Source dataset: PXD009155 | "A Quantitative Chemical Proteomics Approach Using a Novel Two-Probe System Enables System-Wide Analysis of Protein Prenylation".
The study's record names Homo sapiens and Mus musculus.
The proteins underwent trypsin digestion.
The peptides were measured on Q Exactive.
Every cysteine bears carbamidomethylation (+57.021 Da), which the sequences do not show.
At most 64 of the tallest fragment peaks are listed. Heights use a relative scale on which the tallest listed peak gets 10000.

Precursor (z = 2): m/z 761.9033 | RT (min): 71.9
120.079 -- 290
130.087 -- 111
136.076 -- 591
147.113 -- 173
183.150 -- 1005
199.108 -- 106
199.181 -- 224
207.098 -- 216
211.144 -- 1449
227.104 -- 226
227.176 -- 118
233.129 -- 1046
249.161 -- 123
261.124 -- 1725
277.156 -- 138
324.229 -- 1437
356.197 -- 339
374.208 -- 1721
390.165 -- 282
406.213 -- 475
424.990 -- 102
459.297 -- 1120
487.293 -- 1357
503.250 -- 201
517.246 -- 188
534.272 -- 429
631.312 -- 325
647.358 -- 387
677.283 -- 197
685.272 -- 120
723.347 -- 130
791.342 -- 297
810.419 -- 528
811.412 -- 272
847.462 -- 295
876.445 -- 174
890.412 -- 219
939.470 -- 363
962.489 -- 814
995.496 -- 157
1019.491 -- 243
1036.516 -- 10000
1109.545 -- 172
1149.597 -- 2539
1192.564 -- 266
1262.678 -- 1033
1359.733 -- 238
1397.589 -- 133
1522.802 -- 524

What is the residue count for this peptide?
12 amino acid residues.

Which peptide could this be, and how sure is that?
YPILPEYLQCVK
Confidence in the match: 0.99
Other contenders: none close

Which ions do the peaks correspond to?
{"y1-NH3": 130.087, "imm(Y)": 136.076, "y1": 147.113, "internal-PI-CO": 183.150, "internal-PE-CO": 199.108, "internal-IL-CO": 199.181, "internal-PI": 211.144, "internal-PE": 227.104, "internal-IL": 227.176, "a2": 233.129, "internal-YL-CO": 249.161, "b2": 261.124, "internal-YL": 277.156, "internal-PIL": 324.229, "b3-H2O": 356.197, "b3": 374.208, "internal-PEY": 390.165, "y3": 406.213, "a4": 459.297, "b4": 487.293, "internal-LPEY": 503.250, "y4-NH3": 517.246, "y4": 534.272, "internal-PEYLQ": 631.312, "y5": 647.358, "internal-PEYLQC": 791.342, "y6": 810.419, "b7": 876.445, "y7": 939.470, "y8-NH3": 1019.491, "y8": 1036.516, "y9": 1149.597, "y10": 1262.678, "y11": 1359.733, "parent": 1522.802}

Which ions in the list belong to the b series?
b2, b3, b4 and b7.